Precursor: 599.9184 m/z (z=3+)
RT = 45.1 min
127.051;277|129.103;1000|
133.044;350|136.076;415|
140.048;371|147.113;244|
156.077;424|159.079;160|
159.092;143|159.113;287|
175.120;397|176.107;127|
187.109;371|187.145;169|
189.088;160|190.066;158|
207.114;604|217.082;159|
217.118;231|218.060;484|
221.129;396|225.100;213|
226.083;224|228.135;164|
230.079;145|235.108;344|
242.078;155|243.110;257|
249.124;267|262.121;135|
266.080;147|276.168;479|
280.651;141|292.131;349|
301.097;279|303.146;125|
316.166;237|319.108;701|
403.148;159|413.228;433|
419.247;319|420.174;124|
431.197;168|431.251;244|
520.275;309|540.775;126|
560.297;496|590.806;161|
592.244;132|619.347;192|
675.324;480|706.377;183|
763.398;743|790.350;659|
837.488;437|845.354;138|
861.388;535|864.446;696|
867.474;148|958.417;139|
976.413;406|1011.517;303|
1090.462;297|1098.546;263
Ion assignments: 175.12 is y1, 276.17 is y2, 413.23 is y3, 207.11 is y3²⁺, 560.30 is y4, 280.65 is y4²⁺, 675.32 is y5, 790.35 is y6, 861.39 is y7, 431.20 is y7²⁺, 976.41 is y8, 1090.46 is y9, 218.06 is b2, 319.11 is b3, 301.10 is b3-H2O, 133.04 is a1, 190.07 is a2
Sequence: C[+57.0215]GTFNQNDADDFHTR
Assignment confidence: 0.99
Formula: C73H104N24O28S; Precursor error: +9.0 ppm; Backbone bonds with an ion: 11 of 14; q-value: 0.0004; Neutral mass: 1796.733 Da; Order taken from the database: C1-G2, F4-Q6

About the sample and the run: In terms of species, the sample is from Nematostella vectensis. Recorded for this sample: material: whole polyps (3 females pooled); strain: North Carolina population; treatment: control (20 °C, normal conditions). Protease for the digest: trypsin. Instrument: Q Exactive, HCD.